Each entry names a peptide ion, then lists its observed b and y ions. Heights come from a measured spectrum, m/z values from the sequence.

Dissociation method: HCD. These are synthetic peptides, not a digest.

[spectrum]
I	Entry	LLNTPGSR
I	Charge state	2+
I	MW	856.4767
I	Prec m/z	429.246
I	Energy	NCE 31
Ion m/z  INTENSITY  ion
631.316  100  y6
175.119  43  y1
416.225  40  y4
227.175  27  b2
744.400  23  y7
517.273  19  y5
372.704  11  y7^2

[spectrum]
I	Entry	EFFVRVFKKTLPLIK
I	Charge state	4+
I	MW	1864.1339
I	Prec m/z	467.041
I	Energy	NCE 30
Ion m/z  INTENSITY  ion
530.348  100  y13^3
470.334  96  y4
235.670  78  y4^2
481.325  48  y12^3
147.113  47  y1
260.197  38  y2
448.303  27  y11^3
373.281  24  y3
684.465  21  y6
579.371  15  y14^3
187.144  10  y3^2
406.784  9  y7^2
583.418  8  y5
812.560  7  y7
470.831  6  y8^2
544.366  5  y9^2
593.900  3  y10^2
277.118  2  b2

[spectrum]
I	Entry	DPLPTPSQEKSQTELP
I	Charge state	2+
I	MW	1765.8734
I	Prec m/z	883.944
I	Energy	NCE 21
Ion m/z  INTENSITY  ion
826.412  100  b15^2
826.430  100  y15^2
721.362  18  y13^2
769.870  16  b14^2
524.271  6  b5
326.171  5  b3
777.904  5  y14^2
229.155  4  y2
965.457  3  b9
116.071  2  y1
1308.643  2  b12
1441.717  1  y13
213.087  1  b2
654.825  1  b12^2

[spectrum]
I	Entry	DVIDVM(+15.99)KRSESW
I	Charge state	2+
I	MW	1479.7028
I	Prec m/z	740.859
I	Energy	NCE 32
Ion m/z  INTENSITY  ion
215.103  100  b2
633.811  63  y10^2
1153.531  53  y9
443.214  46  b4
939.435  38  y7
577.269  32  y9^2
664.305  32  y5
1038.504  27  y8
519.755  27  y8^2
328.187  24  b3
205.097  22  y1
292.129  22  y2
1266.615  19  y10
683.345  15  y11^2
595.298  11  b10^2
638.814  11  b11^2
542.282  10  b5
470.221  4  y7^2
1189.588  3  b10
973.514  2  b8
508.204  2  y4